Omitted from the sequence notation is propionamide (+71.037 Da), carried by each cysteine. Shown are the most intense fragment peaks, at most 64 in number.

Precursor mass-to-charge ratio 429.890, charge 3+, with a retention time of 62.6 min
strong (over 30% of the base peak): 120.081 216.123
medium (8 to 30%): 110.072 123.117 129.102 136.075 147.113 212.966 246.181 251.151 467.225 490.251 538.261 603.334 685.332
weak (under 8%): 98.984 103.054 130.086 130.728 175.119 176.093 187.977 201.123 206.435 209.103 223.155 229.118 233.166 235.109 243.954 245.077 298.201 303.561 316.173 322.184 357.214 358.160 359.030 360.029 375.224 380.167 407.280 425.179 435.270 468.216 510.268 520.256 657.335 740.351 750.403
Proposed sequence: HLTDAFLDEVK
Match probability: 99%
PTMs: none; Molecular formula: C58H90N14O19; Theoretical neutral mass: 1286.6507 Da; Share of listed intensity explained: 55%; Neutral mass: 1286.648 Da; Residues whose order the peaks leave open: H1-L2, T3-D4
Explained peaks:
imm H 110.072
imm F 120.081
y1-H2O+ 129.102
y1-NH3+ 130.086
y1+ 147.113
internal-LD-CO 201.123
a2+ 223.155
internal-LD 229.118
internal-DE 245.077
y2+ 246.181
b2+ 251.151
y3-H2O+ 357.214
internal-LDE 358.160
y3+ 375.224
b4+ 467.225
y4+ 490.251
a5+ 510.268
b5-H2O+ 520.256
b5+ 538.261
y5+ 603.334
a6+ 657.335
b6+ 685.332
y6+ 750.403

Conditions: Taxonomy: Bos taurus. Recorded for this sample: strain: German Holstein; material: kidney cortex and medulla; medium: total mixed ration, 15% crude protein. Peptides were generated by digestion with trypsin. The measurements were made on Q Exactive HF.